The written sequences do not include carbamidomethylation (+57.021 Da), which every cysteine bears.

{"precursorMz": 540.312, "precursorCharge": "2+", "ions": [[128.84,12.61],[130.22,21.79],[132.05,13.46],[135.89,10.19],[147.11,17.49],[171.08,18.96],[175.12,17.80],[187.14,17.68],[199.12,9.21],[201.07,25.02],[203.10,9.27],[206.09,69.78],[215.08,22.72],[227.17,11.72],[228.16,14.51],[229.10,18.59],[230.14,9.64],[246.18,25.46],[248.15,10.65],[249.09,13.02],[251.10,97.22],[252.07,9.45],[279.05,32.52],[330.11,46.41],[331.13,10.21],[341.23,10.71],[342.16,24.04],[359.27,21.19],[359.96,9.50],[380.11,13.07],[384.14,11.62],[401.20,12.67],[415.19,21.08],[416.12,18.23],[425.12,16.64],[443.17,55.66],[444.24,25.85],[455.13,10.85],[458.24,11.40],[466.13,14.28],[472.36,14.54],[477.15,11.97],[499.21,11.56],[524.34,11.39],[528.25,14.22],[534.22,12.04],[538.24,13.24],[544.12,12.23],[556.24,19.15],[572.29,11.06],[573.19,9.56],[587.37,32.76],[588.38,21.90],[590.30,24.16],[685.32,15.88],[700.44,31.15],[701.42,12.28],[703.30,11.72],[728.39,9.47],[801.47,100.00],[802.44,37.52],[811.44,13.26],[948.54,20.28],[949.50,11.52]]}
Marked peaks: y1 = 147.11, y2-H2O = 228.16, y2-NH3 = 229.10, y2 = 246.18, a2 = 251.10, b2 = 279.05, y3-H2O = 341.23, y3 = 359.27, b3 = 380.11, y7++ = 401.20, y4 = 472.36, y5 = 587.37, b5-H2O = 590.30, y6 = 700.44, y6 iso1 = 701.42, b6-H2O = 703.30, y7 = 801.47, y7 iso1 = 802.44, y8 = 948.54, y8 iso1 = 949.50
Best candidate: MFTIDIIVK
Reliability: 99%
Modified residues: none
Formula: C51H86N10O13S
Cleavages seen: 8 of 8

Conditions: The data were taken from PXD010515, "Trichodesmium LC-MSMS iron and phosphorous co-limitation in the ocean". The sample was sourced from Trichodesmium erythraeum IMS101. Sample conditions: strain: IMS101. Digestion protease: trypsin. These spectra were measured on Orbitrap Fusion. Low-resolution MS/MS; allow 0.5 m/z on fragment masses.